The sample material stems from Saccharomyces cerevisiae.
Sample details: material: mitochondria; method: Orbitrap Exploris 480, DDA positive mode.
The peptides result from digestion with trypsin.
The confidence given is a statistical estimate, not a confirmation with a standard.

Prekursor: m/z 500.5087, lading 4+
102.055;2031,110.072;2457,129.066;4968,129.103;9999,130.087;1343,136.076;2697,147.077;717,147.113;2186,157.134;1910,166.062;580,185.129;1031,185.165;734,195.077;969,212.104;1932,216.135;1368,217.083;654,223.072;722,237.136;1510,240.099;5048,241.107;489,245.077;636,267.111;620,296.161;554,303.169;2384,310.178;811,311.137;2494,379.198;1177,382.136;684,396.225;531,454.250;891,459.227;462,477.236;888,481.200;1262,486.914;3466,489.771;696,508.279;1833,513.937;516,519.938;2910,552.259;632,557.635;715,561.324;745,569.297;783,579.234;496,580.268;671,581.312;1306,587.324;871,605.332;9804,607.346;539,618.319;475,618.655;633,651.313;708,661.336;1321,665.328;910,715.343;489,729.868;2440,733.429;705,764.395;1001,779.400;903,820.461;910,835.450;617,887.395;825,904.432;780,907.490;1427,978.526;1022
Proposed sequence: EQAIVHEDVASSKPPTYK
Estimated probability: 99%
Elemental formula: C88H139N23O30
Share of listed intensity explained: 74%
Taxon: Saccharomyces cerevisiae
Measured neutral mass: 1998.006 Da
Residues the ladder does not order: E1-Q2, E7-V9, P15-T16
What each peak is:
mz,ion
102.06,a1
110.07,Imm-H
129.10,y1-H2O
130.09,y1-NH3
136.08,Imm-Y
147.08,y2-NH3²⁺
147.11,y1
157.13,int. AI-CO
185.13,int. AI
216.14,int. SK
217.08,int. ED-CO
237.14,int. VH
240.10,b2-H2O
245.08,int. ED
267.11,int. HE
296.16,int. PPT
303.17,y5²⁺
310.18,y2
311.14,b3-H2O
382.14,int. HED
454.25,y8²⁺
459.23,int. PPTY
486.91,y13³⁺
489.77,y9²⁺
508.28,y4
519.94,y14³⁺
557.64,y15³⁺
581.31,y16³⁺
587.32,y5-H2O
605.33,y5
661.34,y12²⁺
729.87,y13²⁺
733.43,y6
779.40,y14²⁺
820.46,y7
907.49,y8
978.53,y9